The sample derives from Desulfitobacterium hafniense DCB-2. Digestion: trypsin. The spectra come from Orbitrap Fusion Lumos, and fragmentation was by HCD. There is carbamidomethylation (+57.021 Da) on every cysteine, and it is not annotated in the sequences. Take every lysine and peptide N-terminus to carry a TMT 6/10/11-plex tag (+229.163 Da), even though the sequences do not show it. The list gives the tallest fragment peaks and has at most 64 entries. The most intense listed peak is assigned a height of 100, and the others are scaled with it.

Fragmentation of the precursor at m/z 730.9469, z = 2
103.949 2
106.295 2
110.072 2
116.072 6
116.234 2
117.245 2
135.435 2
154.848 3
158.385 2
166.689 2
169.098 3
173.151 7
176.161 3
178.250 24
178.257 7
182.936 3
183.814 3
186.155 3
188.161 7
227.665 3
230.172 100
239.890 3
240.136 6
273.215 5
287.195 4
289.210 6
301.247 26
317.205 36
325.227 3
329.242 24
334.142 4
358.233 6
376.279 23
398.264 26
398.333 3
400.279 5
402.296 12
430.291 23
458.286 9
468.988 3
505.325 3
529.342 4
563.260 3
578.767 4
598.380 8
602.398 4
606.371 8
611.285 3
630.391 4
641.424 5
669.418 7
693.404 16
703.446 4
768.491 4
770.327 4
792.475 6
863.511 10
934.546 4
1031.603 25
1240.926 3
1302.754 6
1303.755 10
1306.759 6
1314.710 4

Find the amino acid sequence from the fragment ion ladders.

The neutral mass calculated from the precursor m/z 730.9469 and charge 2+ is 1459.879 Da.

Starting from water plus a proton (19.018), the y series reads from the C-terminus:
y1 376.279: +357.261 = K(+229.16)
y2 505.325: +129.046 = E
y3 606.371: +101.046 = T
y4 693.404: +87.033 = S
y5 792.475: +99.071 = V
y6 863.511: +71.036 = A
y7 934.546: +71.035 = A
y8 1031.603: +97.057 = P
Step from the final y ion to the whole peptide (MH+): 429.28 = maybe L/I + S, or T + V, after taking off the terminal +229.16; order not shown

b ions, from the N-terminus, starting at a proton (1.007):
b1 317.205: +316.198 = S with the terminal +229.16
b2 430.291: +113.086 = L/I
b4 598.380: +168.089 = maybe A + P; order not shown
b5 669.418: +71.038 = A
b6 768.491: +99.073 = V

Peptide: SLPAAVSTEK | calculated mass: 1459.865 Da. Caveat: nothing in these steps tells L from I.

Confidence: high, 99%
Peak labels: 230.172 intact tag, 240.136 internal PAA, 289.210 a1, 317.205 b1, 376.279 y1, 402.296 a2, 430.291 b2, 505.325 y2, 598.380 b4, 606.371 y3, 641.424 a5, 669.418 b5, 693.404 y4, 768.491 b6, 792.475 y5, 863.511 y6, 934.546 y7, 1031.603 y8